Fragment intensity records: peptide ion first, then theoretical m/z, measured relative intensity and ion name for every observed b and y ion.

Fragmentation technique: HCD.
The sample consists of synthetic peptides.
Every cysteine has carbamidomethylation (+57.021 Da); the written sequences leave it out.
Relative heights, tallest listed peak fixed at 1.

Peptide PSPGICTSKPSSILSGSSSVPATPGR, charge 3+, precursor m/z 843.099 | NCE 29
1) 175.1190 (0.05) y1
2) 185.0921 (0.13) b2
3) 299.6690 (0.16) y6(2+)
4) 329.1932 (0.17) y3
5) 339.1663 (0.10) b4
6) 430.2408 (0.05) y4
7) 452.2504 (0.11) b5
8) 501.2780 (0.04) y5
9) 598.3307 (1.00) y6
10) 608.3200 (0.04) y13(2+)
11) 612.2810 (0.04) b6
12) 656.8319 (0.04) b13(2+)
13) 697.3992 (0.12) y7
14) 713.3287 (0.05) b7
15) 784.4312 (0.19) y8
16) 871.4632 (0.14) y9
17) 907.9839 (0.03) y19(2+)
18) 928.4557 (0.07) b9
19) 958.4952 (0.16) y10
20) 958.5078 (0.16) y20(2+)
21) 1015.5167 (0.23) y11
22) 1038.5232 (0.05) y21(2+)
23) 1102.5487 (0.35) y12
24) 1123.5759 (0.05) y23(2+)
25) 1172.1023 (0.10) y24(2+)
26) 1215.6183 (0.19) y25(2+)
27) 1215.6328 (0.19) y13
28) 1599.8336 (0.04) y17

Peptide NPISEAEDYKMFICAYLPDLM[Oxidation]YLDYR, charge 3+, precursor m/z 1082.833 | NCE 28
1) 175.1190 (0.03) y1
2) 212.1030 (0.07) b2
3) 325.1870 (0.28) b3
4) 338.1823 (0.25) y2
5) 412.2191 (0.07) b4
6) 453.2092 (0.06) y3
7) 541.2617 (0.04) b5
8) 566.2933 (0.02) y4
9) 601.2816 (0.36) y9(2+)
10) 612.2988 (0.07) b6
11) 639.7872 (0.02) b11(2+)
12) 657.8235 (0.08) y10(2+)
13) 713.3214 (0.04) b12(2+)
14) 729.3566 (0.07) y5
15) 741.3414 (0.05) b7
16) 769.8634 (0.03) b13(2+)
17) 849.8787 (0.04) b14(2+)
18) 856.3683 (0.07) b8
19) 876.3920 (0.06) y6
20) 885.3973 (0.14) b15(2+)
21) 966.9290 (0.08) b16(2+)
22) 989.4761 (0.10) y7
23) 1019.4316 (0.06) b9
24) 1023.4710 (0.03) b17(2+)
25) 1104.5031 (0.04) y8
26) 1196.0647 (0.02) y18(2+)
27) 1201.5558 (1.00) y9
28) 1278.5671 (0.05) b11
29) 1314.6399 (0.15) y10
30) 1353.6180 (0.02) y21(2+)
31) 1425.6355 (0.07) b12
32) 1461.6554 (0.06) y23(2+)
33) 1477.7031 (0.10) y11
34) 1538.7196 (0.05) b13
35) 1548.7402 (0.04) y12
36) 1708.7710 (0.05) y13

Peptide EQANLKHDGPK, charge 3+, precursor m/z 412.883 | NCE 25
1) 147.1128 (0.18) y1
2) 244.1656 (0.09) y2
3) 277.1401 (0.13) y5(2+)
4) 301.1870 (0.29) y3
5) 341.1876 (0.13) y6(2+)
6) 397.7296 (0.27) y7(2+)
7) 416.2140 (0.11) y4
8) 454.7511 (0.55) y8(2+)
9) 490.2696 (1.00) y9(2+)
10) 553.2729 (0.16) y5
11) 681.3679 (0.13) y6

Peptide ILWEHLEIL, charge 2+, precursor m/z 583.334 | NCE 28
1) 132.1019 (0.35) y1
2) 227.1754 (0.28) b2
3) 245.1860 (0.26) y2
4) 461.2451 (0.18) b7(2+)
5) 921.4828 (1.00) b7
6) 939.4935 (0.59) y7
7) 1034.5669 (0.18) b8
8) 1052.5775 (0.14) y8

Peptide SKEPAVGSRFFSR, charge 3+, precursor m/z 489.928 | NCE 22
1) 175.1190 (0.01) y1
2) 216.1343 (0.38) b2
3) 345.1768 (0.28) b3
4) 356.6981 (0.01) y5(2+)
5) 428.7249 (0.03) y7(2+)
6) 456.7485 (0.01) b9(2+)
7) 478.2591 (0.03) y8(2+)
8) 513.7776 (0.02) y9(2+)
9) 556.2878 (0.01) y4
10) 562.3040 (1.00) y10(2+)
11) 612.3351 (0.01) b6
12) 626.8253 (0.77) y11(2+)
13) 690.8727 (0.01) y12(2+)

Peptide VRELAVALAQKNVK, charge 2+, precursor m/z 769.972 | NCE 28
1) 147.1128 (0.07) y1
2) 246.1812 (0.08) y2
3) 256.1768 (0.05) b2
4) 360.2242 (0.37) y3
5) 426.7687 (0.03) b8(2+)
6) 462.2873 (0.03) b9(2+)
7) 488.3191 (0.14) y4
8) 498.3035 (0.03) b4
9) 569.3406 (0.06) b5
10) 616.3777 (0.08) y5
11) 647.3855 (0.72) b12(2+)
12) 668.4090 (0.20) b6
13) 687.4148 (0.11) y6
14) 696.9197 (1.00) b13(2+)
15) 739.4461 (0.17) b7
16) 800.4988 (0.05) y7
17) 852.5302 (0.30) b8
18) 871.5359 (0.09) y8
19) 923.5673 (0.34) b9
20) 970.6044 (0.04) y9
21) 1051.6259 (0.40) b10
22) 1154.7256 (0.03) y11
23) 1179.7208 (0.37) b11
24) 1283.7682 (0.06) y12
25) 1293.7638 (0.05) b12

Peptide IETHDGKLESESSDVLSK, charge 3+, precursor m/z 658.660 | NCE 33
1) 147.1128 (0.43) y1
2) 234.1448 (1.00) y2
3) 243.1339 (0.67) b2
4) 344.1816 (0.08) b3
5) 347.2289 (0.37) y3
6) 368.1978 (0.04) y7(2+)
7) 391.1956 (0.10) b7(2+)
8) 432.7191 (0.03) y8(2+)
9) 446.2973 (0.29) y4
10) 447.7376 (0.04) b8(2+)
11) 481.2405 (0.11) b4
12) 512.2589 (0.04) b9(2+)
13) 561.3243 (0.12) y5
14) 596.2675 (0.16) b5
15) 620.2962 (0.05) b11(2+)
16) 648.3563 (0.19) y6
17) 661.3459 (0.03) y12(2+)
18) 689.8566 (0.06) y13(2+)
19) 735.3883 (0.44) y7
20) 747.3701 (0.16) y14(2+)
21) 764.8417 (0.45) b14(2+)
22) 781.3839 (0.28) b7
23) 814.3759 (0.05) b15(2+)
24) 815.8996 (0.20) y15(2+)
25) 864.4309 (0.22) y8
26) 866.4234 (0.23) y16(2+)
27) 894.4680 (0.08) b8
28) 930.9447 (0.09) y17(2+)
29) 951.4630 (0.51) y9
30) 1023.5106 (0.09) b9
31) 1080.5055 (0.21) y10
32) 1193.5896 (0.11) y11
33) 1378.7061 (0.06) y13
34) 1493.7329 (0.03) y14
35) 1528.6761 (0.03) b14

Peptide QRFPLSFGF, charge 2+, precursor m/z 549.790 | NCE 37
1) 166.0863 (1.00) y1
2) 223.1077 (0.69) y2
3) 265.1477 (0.05) b4(2+)
4) 285.1670 (0.23) b2
5) 321.6897 (0.02) b5(2+)
6) 365.2057 (0.04) b6(2+)
7) 370.1761 (0.07) y3
8) 432.2354 (0.27) b3
9) 529.2881 (0.04) b4
10) 642.3722 (0.32) b5
11) 667.3450 (0.02) y6
12) 729.4042 (0.64) b6
13) 876.4727 (0.17) b7
14) 933.4941 (0.25) b8

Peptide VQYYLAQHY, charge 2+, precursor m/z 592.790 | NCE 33
1) 182.0812 (0.02) y1
2) 228.1343 (1.00) b2
3) 319.1401 (1.00) y2
4) 391.1976 (0.17) b3
5) 397.6952 (0.01) y6(2+)
6) 447.1987 (0.14) y3
7) 518.2358 (0.42) y4
8) 554.2609 (0.01) b4
9) 631.3198 (0.38) y5
10) 794.3832 (0.39) y6
11) 957.4465 (0.65) y7
12) 1085.5051 (0.02) y8

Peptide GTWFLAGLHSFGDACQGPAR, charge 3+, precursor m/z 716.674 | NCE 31
1) 159.0764 (0.08) b2
2) 175.1190 (0.11) y1
3) 343.2088 (0.04) y3
4) 345.1557 (0.13) b3
5) 400.2303 (0.22) y4
6) 492.2242 (0.04) b4
7) 528.2889 (0.17) y5
8) 651.7858 (0.43) y12(2+)
9) 688.3195 (0.21) y6
10) 708.3279 (0.05) y13(2+)
11) 736.8386 (0.36) y14(2+)
12) 759.3566 (0.26) y7
13) 772.3572 (0.70) y15(2+)
14) 828.8992 (1.00) y16(2+)
15) 874.3836 (0.09) y8
16) 902.4334 (0.95) y17(2+)
17) 931.4050 (0.39) y9
18) 995.4730 (0.21) y18(2+)
19) 1078.4735 (0.36) y10
20) 1165.5055 (0.63) y11
21) 1302.5645 (0.19) y12

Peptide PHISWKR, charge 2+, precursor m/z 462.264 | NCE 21
1) 175.1190 (0.22) y1
2) 235.1190 (1.00) b2
3) 348.2030 (0.14) b3
4) 413.7378 (0.73) y6(2+)
5) 576.3253 (0.41) y4
6) 689.4093 (0.92) y5
7) 749.4093 (0.15) b6
8) 826.4683 (0.08) y6

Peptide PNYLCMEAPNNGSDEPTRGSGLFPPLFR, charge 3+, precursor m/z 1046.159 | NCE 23
1) 175.1190 (0.09) y1
2) 212.1030 (0.23) b2
3) 375.1663 (0.31) b3
4) 488.2504 (0.21) b4
5) 629.3770 (0.07) y5
6) 648.2810 (0.13) b5
7) 722.9066 (0.12) y13(2+)
8) 779.3215 (0.08) b6
9) 787.4279 (0.23) y14(2+)
10) 908.3641 (0.18) b7
11) 916.9681 (0.10) y17(2+)
12) 979.4012 (0.28) b8
13) 1079.5375 (1.00) y20(2+)
14) 1115.0560 (0.43) y21(2+)
15) 1179.5773 (0.31) y22(2+)
16) 1245.0975 (0.22) y23(2+)
17) 1325.1129 (0.42) y24(2+)
18) 1381.6549 (0.12) y25(2+)
19) 1463.1865 (0.12) y26(2+)

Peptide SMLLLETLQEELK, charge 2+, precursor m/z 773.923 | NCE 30
1) 147.1128 (0.20) y1
2) 219.0798 (0.14) b2
3) 260.1969 (0.17) y2
4) 332.1638 (0.61) b3
5) 389.2395 (0.14) y3
6) 445.2479 (0.21) b4
7) 518.2820 (0.18) y4
8) 646.3406 (0.16) y5
9) 860.4724 (0.41) y7
10) 989.5150 (0.88) y8
11) 1102.5990 (1.00) y9
12) 1215.6831 (0.37) y10

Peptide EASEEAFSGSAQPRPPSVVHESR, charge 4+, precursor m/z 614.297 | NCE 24
1) 175.1190 (0.01) y1
2) 201.0870 (0.23) b2
3) 262.1510 (0.03) y2
4) 264.6299 (0.04) y4(2+)
5) 288.1190 (0.05) b3
6) 314.1641 (0.02) y5(2+)
7) 363.6983 (0.01) y6(2+)
8) 391.1936 (0.01) y3
9) 417.1616 (0.14) b4
10) 420.8984 (0.02) y11(3+)
11) 463.5846 (0.02) y12(3+)
12) 487.2637 (0.04) y13(3+)
13) 504.2671 (0.03) y9(2+)
14) 516.2744 (0.07) y14(3+)
15) 528.2525 (0.06) y4
16) 535.2815 (0.40) y15(3+)
17) 546.2042 (0.08) b5
18) 564.2922 (1.00) y16(3+)
19) 613.3150 (1.00) y17(3+)
20) 617.2413 (0.08) b6
21) 627.3209 (0.02) y5
22) 630.8440 (0.79) y11(2+)
23) 636.9940 (0.46) y18(3+)
24) 680.0082 (0.17) y19(3+)
25) 694.8733 (0.20) y12(2+)
26) 723.0224 (0.03) y20(3+)
27) 730.3918 (0.20) y13(2+)
28) 752.0331 (0.10) y21(3+)
29) 764.3098 (0.03) b7
30) 773.9079 (0.15) y14(2+)
31) 775.7121 (0.01) y22(3+)
32) 802.4186 (0.52) y15(2+)
33) 845.9346 (0.74) y16(2+)
34) 851.3417 (0.01) b8
35) 910.4741 (0.02) y8
36) 919.4688 (0.20) y17(2+)
37) 954.9874 (0.07) y18(2+)
38) 1007.5269 (0.01) y9
39) 1019.5087 (0.04) y19(2+)